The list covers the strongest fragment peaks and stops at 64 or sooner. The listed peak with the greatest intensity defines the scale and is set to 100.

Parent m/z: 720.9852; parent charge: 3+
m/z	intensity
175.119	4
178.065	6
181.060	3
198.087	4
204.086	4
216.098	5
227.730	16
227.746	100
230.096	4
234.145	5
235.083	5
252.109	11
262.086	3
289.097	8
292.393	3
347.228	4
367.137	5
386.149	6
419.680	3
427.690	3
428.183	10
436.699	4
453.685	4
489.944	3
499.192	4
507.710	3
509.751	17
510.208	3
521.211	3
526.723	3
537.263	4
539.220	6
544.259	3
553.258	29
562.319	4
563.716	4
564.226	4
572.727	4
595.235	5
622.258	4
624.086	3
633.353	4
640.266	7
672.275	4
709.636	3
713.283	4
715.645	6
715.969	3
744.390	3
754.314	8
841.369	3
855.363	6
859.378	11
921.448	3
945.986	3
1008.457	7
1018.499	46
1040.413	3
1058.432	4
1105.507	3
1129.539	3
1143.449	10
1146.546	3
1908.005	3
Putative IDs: {"NHDTATNTC[Carbamidomethyl]QPC[Carbamidomethyl]QASQLSK": "99%"}
Modified residues: carbamidomethylation on C9 and carbamidomethylation on C12 | Mass error: +0.6 ppm | Share of listed intensity explained: 39% | Precursor neutral mass: 2159.934 Da | Residues whose order the peaks leave open: N1-H2, T4-A5, C12-Q13, S15-Q16, S18-K19
Fragment matches: 234.145 y2, 347.228 y3, 562.319 y5, 633.353 y6, 921.448 y8, 1018.499 y9, 509.751 y9^2, 1146.546 y10, 252.109 b2, 367.137 b3, 539.220 b5, 640.266 b6, 754.314 b7, 855.363 b8, 428.183 b8^2, 1143.449 b10, 744.390 y7-NH3, 1129.539 y10-NH3, 235.083 b2-NH3, 521.211 b5-H2O, 622.258 b6-H2O, 499.192 b9-H2O^2, 563.716 b10-NH3^2, 386.149 int(C[Carbamidomethyl]QP), 672.275 int(PC[Carbamidomethyl]QASQ)

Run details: Digestion of the proteins employed trypsin. The peptide ions were fragmented by HCD.